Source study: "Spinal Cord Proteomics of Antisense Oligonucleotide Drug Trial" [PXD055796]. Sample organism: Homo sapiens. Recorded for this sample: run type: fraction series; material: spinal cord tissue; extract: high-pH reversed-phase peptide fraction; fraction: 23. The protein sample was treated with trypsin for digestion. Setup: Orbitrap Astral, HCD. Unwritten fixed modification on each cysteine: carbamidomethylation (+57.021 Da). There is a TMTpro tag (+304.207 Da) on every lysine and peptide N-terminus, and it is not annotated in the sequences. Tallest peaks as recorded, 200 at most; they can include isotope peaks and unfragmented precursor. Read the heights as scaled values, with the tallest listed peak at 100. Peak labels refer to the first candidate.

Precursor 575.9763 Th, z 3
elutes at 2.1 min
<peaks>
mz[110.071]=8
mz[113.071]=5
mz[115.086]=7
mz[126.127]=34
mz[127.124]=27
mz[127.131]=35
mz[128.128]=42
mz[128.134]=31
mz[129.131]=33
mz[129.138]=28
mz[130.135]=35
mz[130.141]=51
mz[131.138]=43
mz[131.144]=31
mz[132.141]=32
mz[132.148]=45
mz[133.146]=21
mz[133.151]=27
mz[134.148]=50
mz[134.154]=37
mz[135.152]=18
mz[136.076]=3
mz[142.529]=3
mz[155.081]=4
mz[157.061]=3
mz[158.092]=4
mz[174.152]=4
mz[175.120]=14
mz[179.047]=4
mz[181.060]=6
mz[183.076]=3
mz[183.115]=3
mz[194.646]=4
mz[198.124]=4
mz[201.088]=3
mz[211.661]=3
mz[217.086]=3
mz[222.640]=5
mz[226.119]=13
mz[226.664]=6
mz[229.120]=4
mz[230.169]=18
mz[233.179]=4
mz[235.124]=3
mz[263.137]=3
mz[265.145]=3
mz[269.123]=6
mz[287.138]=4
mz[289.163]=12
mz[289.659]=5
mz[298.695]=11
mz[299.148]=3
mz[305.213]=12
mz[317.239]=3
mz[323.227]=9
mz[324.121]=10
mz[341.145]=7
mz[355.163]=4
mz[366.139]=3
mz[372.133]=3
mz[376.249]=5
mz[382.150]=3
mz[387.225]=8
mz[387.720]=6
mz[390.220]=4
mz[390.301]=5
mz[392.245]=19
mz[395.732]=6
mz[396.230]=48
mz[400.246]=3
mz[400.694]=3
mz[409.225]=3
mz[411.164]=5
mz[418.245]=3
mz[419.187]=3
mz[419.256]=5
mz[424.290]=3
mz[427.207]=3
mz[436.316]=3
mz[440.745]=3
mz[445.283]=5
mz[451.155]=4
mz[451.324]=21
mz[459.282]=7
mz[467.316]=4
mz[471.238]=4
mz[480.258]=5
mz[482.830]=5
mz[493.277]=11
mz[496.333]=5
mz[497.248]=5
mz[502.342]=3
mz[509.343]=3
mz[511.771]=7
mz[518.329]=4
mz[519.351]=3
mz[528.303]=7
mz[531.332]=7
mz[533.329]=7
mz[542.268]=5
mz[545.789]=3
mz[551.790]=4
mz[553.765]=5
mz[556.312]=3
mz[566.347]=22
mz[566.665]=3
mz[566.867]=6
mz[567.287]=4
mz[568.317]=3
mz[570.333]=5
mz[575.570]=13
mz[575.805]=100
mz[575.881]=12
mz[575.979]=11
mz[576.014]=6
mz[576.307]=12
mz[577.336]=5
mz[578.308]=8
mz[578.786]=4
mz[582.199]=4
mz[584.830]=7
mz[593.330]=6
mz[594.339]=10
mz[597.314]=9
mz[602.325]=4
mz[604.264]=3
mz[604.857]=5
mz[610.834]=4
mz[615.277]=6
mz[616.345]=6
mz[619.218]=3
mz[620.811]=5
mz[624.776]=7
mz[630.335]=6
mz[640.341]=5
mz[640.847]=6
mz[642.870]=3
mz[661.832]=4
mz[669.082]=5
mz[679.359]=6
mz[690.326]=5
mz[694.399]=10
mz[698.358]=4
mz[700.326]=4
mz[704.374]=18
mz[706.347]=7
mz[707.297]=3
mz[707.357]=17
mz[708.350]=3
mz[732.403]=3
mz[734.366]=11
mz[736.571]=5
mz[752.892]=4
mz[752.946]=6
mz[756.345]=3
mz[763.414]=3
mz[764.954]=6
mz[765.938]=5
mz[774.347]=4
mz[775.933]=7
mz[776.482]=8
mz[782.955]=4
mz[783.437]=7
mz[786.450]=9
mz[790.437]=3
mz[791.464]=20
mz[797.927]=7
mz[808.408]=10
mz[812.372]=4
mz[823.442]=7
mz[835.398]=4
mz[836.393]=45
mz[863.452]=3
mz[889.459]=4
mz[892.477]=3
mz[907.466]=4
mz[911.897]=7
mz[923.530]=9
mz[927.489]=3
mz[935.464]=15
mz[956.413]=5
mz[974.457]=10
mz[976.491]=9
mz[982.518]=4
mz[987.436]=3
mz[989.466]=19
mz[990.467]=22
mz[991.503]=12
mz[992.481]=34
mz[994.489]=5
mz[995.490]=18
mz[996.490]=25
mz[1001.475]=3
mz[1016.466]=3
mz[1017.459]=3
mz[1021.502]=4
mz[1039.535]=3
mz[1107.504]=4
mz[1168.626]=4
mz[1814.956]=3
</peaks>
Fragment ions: 451.324 y1 +K | 566.347 y2 +D | 694.399 y3 +Q | 791.464 y4 +P | 396.230 y4++ | 392.245 b1 +S | 578.308 b3 +EG | 707.357 b4 +E | 836.393 b5 +E | 935.464 b6 +V | 387.225 y4-H2O++ | 387.720 y4-NH3++ | 679.359 a4 | 907.466 a6 | 575.979 p+++ | 341.145 internal-PQD | 305.213 tag ion | 126.127 tag reporter | 127.124 tag reporter | 127.131 tag reporter | 128.128 tag reporter | 128.134 tag reporter | 129.131 tag reporter | 129.138 tag reporter | 130.135 tag reporter | 130.141 tag reporter | 131.138 tag reporter | 131.144 tag reporter | 132.141 tag reporter | 132.148 tag reporter | 133.146 tag reporter | 133.151 tag reporter | 134.148 tag reporter | 134.154 tag reporter | 135.152 tag reporter
Assignment: SEGEEVPQDK
Confidence: 99%
Mods: only the fixed ones
Formula: C61[13C]14H122N14[15N]4O27
Calculated mass: 1724.9078 Da
Error: -0.4 ppm
Bonds covered: 8 of 9
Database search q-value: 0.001
Protein: Apoptosis-inducing factor 1, mitochondrial (AIFM1, O95831)
Location: 118-127
Precursor neutral mass: 1724.907 Da
Termini: one end was not made by the enzyme
Order not fixed by the main ion series: E2-G3